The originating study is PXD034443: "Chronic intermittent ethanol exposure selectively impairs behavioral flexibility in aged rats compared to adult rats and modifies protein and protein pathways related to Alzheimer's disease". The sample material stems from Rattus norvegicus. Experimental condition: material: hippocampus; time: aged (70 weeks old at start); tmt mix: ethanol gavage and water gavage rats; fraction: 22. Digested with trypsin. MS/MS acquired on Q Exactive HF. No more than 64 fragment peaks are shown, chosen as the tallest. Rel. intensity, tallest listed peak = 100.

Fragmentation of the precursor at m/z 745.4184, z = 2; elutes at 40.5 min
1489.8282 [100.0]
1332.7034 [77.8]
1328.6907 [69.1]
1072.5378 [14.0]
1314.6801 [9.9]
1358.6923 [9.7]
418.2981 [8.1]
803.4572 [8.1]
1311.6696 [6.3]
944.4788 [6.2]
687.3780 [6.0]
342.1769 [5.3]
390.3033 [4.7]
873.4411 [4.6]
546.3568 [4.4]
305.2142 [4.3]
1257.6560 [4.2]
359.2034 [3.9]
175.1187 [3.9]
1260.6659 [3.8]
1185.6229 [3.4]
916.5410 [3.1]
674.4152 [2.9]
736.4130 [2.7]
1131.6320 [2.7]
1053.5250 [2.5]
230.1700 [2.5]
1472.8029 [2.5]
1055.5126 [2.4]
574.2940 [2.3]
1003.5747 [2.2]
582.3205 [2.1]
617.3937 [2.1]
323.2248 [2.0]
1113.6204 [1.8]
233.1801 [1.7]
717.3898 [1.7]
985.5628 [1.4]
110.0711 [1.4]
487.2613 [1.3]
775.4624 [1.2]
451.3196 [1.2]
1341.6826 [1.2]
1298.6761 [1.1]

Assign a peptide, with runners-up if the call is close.
(+304.21)-IQAGEISQPSR
Match confidence: 0.99

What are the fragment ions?
175.1187 y1, 305.2142 cleaved tag, 342.1769 y3-NH3, 359.2034 y3, 390.3033 a1, 418.2981 b1, 487.2613 y4, 546.3568 b2, 574.2940 y5, 617.3937 b3, 674.4152 b4, 687.3780 y6, 736.4130 parent-H2O^2, 775.4624 a5, 803.4572 b5, 873.4411 y8, 916.5410 b6, 944.4788 y9, 985.5628 b7-H2O, 1003.5747 b7, 1055.5126 y10-NH3, 1072.5378 y10, 1113.6204 b8-H2O, 1131.6320 b8, 1489.8282 parent

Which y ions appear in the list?
y1, y3, y4, y5, y6, y8, y9 and y10.

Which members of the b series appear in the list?
b1, b2, b3, b4, b5, b6, b7 and b8.

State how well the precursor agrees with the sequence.
The error is +0.1 ppm relative to the theoretical m/z of 745.4183.